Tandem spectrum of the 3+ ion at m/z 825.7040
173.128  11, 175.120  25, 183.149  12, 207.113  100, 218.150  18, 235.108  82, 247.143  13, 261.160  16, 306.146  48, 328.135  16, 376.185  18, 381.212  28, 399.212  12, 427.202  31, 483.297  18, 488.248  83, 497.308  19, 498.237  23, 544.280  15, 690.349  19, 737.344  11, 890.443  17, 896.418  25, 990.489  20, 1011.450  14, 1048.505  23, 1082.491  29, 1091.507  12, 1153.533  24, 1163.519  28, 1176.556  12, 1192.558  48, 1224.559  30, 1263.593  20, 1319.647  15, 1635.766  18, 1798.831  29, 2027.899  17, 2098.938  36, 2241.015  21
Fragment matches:
* 207.11 = a(2)
* 218.15 = y(2)
* 235.11 = b(2)
* 306.15 = b(3)
* 381.21 = y(3)
* 544.28 = y(4)
* 1091.51 = y(9)
* 1192.56 = y(10)
* 1635.77 = y(14)
* 1798.83 = y(15)
* 2027.90 = y(17)
* 2098.94 = y(18)
* 2241.02 = y(20)
Top candidate: AYAAANDYGEEKTEEFAAYYAK - 99%
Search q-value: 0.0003; Organism: Streptomyces rimosus; Neutral mass: 2474.090 Da; Residues the ladder does not order: A1-Y2, N6-D7, G9-K12, E14-A18, A21-K22

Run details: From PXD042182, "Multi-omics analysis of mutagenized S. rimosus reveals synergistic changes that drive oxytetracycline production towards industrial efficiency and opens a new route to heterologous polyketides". Origin (species): Streptomyces rimosus subsp. rimosus. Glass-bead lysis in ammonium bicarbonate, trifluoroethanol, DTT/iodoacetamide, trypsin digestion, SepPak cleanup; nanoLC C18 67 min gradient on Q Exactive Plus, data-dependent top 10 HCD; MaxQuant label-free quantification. The sample: material: cells. enzyme=trypsin. Multiply charged fragments may be listed at their singly charged m/z, since the data were charge-deconvoluted.